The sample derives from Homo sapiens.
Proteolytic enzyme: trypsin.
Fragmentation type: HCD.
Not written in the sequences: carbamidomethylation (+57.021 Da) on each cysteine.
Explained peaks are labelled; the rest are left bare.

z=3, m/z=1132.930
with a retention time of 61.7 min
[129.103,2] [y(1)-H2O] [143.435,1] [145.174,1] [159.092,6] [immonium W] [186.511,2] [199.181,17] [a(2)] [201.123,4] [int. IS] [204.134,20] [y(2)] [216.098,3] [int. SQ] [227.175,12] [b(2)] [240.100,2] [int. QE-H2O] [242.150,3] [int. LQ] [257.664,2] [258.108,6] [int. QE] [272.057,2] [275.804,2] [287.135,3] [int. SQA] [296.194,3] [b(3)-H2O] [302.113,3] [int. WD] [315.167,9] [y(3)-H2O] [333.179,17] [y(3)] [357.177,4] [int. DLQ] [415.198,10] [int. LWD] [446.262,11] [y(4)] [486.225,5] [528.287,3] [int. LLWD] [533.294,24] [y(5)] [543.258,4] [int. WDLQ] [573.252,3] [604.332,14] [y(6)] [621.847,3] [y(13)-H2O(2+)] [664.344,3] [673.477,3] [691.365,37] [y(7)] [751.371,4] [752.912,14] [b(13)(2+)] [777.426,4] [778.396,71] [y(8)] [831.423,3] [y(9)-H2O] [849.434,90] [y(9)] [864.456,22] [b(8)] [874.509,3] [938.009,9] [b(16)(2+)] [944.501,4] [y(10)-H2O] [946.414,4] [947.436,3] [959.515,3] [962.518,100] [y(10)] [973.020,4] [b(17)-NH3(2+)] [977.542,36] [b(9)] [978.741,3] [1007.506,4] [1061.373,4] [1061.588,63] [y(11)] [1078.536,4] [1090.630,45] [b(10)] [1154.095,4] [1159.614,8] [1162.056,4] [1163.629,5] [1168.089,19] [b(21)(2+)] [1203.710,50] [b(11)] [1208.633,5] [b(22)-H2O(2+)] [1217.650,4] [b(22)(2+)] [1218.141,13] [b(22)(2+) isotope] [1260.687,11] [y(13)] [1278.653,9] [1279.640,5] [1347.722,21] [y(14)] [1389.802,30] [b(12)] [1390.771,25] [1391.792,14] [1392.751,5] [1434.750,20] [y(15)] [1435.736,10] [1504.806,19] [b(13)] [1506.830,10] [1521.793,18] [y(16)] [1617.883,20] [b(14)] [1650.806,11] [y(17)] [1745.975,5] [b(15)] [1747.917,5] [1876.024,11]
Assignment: IISLADNHILLWDLQESSSQAVLASSASLEGK as its M+1 isotope [90%]
Molecular formula: C149H243N39O51 | Cleavages seen: 23 of 31 | Observed mass: 3395.768 Da (M+1 peak)